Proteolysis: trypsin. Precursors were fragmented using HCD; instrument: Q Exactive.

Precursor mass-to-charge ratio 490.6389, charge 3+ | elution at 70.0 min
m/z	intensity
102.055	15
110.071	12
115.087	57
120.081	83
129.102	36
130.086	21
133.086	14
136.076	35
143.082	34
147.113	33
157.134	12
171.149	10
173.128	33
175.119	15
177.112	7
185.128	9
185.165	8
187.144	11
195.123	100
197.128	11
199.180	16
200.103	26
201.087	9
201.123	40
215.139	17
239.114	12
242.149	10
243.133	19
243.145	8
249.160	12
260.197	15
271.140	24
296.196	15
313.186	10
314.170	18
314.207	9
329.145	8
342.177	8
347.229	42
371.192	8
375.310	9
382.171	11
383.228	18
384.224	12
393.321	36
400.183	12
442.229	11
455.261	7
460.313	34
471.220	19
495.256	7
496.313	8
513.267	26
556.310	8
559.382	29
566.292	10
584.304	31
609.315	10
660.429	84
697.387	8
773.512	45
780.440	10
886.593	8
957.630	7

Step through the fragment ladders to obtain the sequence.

The precursor ion (m/z 490.6389, charge 3+) has a neutral mass of 1468.895 Da.

For the y series, read from the C-terminus and start from water plus a proton (19.018):
y1 147.113: +128.095 = K
y2 260.197: +113.084 = L/I
y3 347.229: +87.032 = S
y4 460.313: +113.084 = L/I
y5 559.382: +99.069 = V
y6 660.429: +101.047 = T
y7 773.512: +113.083 = L/I
y8 886.593: +113.081 = L/I
y9 957.630: +71.037 = A
Gap from the last y ion to MH+: 512.27 = a gap, left open

b ladder, starting at 1.007 for a proton, read from the N-terminus:
b2 143.082: +142.075 = maybe A + A
b3 200.103: +57.021 = G
b4 271.140: +71.037 = A
b5 384.224: +113.084 = L/I
b6 513.267: +129.043 = E
b7 584.304: +71.037 = A
b8 697.387: +113.083 = L/I

Together the steps give [142.075]GALEALLTVLSLK, with each open stretch written as its mass. Mass does not tell L from I, so L stands for either.

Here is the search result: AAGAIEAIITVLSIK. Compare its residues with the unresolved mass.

AA accounts for the 142.075 gap (calc. 142.074).
Peptide mass: 1468.886 Da (calculated).

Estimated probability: 0.99
Interpreted peaks: 102.06 [Imm-E], 115.09 [a2], 129.10 [y1-H2O], 130.09 [y1-NH3], 143.08 [b2], 147.11 [y1], 157.13 [internal-AI-CO], 173.13 [internal-TV-CO], 185.13 [internal-AI], 187.14 [internal-IT-CO], 197.13 [internal-IT-H2O], 200.10 [b3], 201.09 [internal-EA], 201.12 [internal-TV], 215.14 [internal-IT], 242.15 [internal-GAI], 243.13 [internal-IE], 243.15 [a4], 260.20 [y2], 271.14 [b4], 296.20 [internal-ITV-H2O], 313.19 [internal-AGAI], 314.17 [internal-AIE], 314.21 [internal-ITV], 347.23 [y3], 371.19 [internal-GAIE], 384.22 [b5], 460.31 [y4], 495.26 [b6-H2O], 513.27 [b6], 556.31 [a7], 559.38 [y5], 566.29 [b7-H2O], 584.30 [b7], 660.43 [y6], 697.39 [b8], 773.51 [y7], 886.59 [y8], 957.63 [y9]